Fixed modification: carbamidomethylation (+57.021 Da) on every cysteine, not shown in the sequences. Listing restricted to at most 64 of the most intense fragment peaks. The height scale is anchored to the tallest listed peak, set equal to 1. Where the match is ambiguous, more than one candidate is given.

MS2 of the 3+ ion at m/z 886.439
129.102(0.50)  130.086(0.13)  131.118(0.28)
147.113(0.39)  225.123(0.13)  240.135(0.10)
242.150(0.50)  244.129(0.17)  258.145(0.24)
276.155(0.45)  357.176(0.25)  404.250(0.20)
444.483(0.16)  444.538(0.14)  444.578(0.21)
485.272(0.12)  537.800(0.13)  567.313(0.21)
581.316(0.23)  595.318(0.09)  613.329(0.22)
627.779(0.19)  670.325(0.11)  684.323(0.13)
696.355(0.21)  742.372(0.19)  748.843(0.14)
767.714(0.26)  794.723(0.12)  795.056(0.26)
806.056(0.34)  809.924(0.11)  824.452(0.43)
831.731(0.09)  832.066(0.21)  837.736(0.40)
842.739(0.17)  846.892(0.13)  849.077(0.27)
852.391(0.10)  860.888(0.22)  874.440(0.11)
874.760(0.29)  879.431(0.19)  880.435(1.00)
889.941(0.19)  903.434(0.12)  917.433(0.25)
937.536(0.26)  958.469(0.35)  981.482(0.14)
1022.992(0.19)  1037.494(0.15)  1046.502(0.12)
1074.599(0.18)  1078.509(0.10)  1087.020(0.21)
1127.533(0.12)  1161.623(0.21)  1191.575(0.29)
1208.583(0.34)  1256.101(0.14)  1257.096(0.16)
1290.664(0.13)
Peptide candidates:
  LQDKQEHCSQLESHLKEYKEK	99%
Modified residues: only the fixed ones
Elemental formula: C113H181N33O39S
Calculated mass: 2656.2915 Da
From protein: Early endosome antigen 1 (EEA1, Q15075)
Organism: Homo sapiens
Neutral mass: 2656.295 Da
Order not fixed by the main ion series: L1-Q2, S9-Q10
Assigned peaks:
  147.113 y(1)
  276.155 y(2)
  404.250 y(3)
  567.313 y(4)
  696.355 y(5)
  824.452 y(6)
  937.536 y(7)
  1074.599 y(8)
  537.800 y(8) 2+
  1161.623 y(9)
  581.316 y(9) 2+
  1290.664 y(10)
  809.924 y(13) 2+
  889.941 y(14) 2+
  958.469 y(15) 2+
  1022.992 y(16) 2+
  1087.020 y(17) 2+
  767.714 y(18) 3+
  1208.583 y(19) 2+
  806.056 y(19) 3+
  242.150 b(2)
  357.176 b(3)
  485.272 b(4)
  613.329 b(5)
  742.372 b(6)
  879.431 b(7)
  627.779 b(10) 2+
  684.323 b(11) 2+
  748.843 b(12) 2+
  860.888 b(14) 2+
  917.433 b(15) 2+
  981.482 b(16) 2+
  1127.533 b(18) 2+
  1191.575 b(19) 2+
  1256.101 b(20) 2+
  129.102 y(1)-H2O
  130.086 y(1)-NH3
  258.145 y(2)-H2O
  1078.509 y(17)-NH3 2+
  225.123 b(2)-NH3
  595.318 b(5)-H2O
  1037.494 b(17)-NH3 2+
  880.435 p-H2O 3+
  244.129 DK internal

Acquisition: The biological source of the sample is Homo sapiens. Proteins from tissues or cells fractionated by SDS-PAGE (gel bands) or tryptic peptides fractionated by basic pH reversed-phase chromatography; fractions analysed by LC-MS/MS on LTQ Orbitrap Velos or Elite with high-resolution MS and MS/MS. Protein digestion was performed with trypsin. The fragments were produced by HCD.